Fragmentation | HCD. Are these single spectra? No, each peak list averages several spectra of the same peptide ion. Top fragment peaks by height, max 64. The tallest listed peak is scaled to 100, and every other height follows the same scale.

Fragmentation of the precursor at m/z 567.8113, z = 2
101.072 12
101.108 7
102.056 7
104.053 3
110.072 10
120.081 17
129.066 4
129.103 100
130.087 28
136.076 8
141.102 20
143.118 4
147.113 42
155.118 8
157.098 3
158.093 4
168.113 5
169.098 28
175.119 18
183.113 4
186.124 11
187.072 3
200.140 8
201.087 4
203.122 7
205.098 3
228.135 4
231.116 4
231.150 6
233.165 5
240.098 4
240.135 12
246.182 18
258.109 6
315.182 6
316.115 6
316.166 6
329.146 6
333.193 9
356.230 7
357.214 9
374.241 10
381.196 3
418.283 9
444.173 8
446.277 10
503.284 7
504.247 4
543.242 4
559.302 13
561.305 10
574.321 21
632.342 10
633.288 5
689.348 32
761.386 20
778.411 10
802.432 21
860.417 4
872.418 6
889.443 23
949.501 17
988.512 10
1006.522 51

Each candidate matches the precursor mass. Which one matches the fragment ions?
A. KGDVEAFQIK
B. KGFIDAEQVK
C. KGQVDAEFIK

B, which is KGFIDAEQVK.

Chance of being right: 0.99
Identified fragments: 101.072 (immonium Q) | 101.108 (a1) | 102.056 (immonium E) | 120.081 (immonium F) | 129.103 (y1-H2O) | 130.087 (y1-NH3) | 147.113 (y1) | 168.113 (b2-H2O) | 169.098 (b2-NH3) | 186.124 (b2) | 187.072 (internal-DA) | 200.140 (internal-QV-CO) | 201.087 (internal-AE) | 205.098 (internal-GF) | 228.135 (internal-QV) | 240.098 (internal-EQ-H2O) | 246.182 (y2) | 258.109 (internal-EQ) | 315.182 (b3-H2O) | 316.115 (internal-DAE) | 316.166 (b3-NH3) | 329.146 (internal-AEQ) | 333.193 (b3) | 356.230 (y3-H2O) | 357.214 (y3-NH3) | 374.241 (y3) | 381.196 (b7++) | 418.283 (a4) | 444.173 (internal-DAEQ) | 446.277 (b4) | 503.284 (y4) | 559.302 (precursor-NH3++) | 561.305 (b5) | 574.321 (y5) | 632.342 (b6) | 689.348 (y6) | 761.386 (b7) | 802.432 (y7) | 872.418 (b8-NH3) | 889.443 (b8) | 949.501 (y8) | 988.512 (b9) | 1006.522 (y9)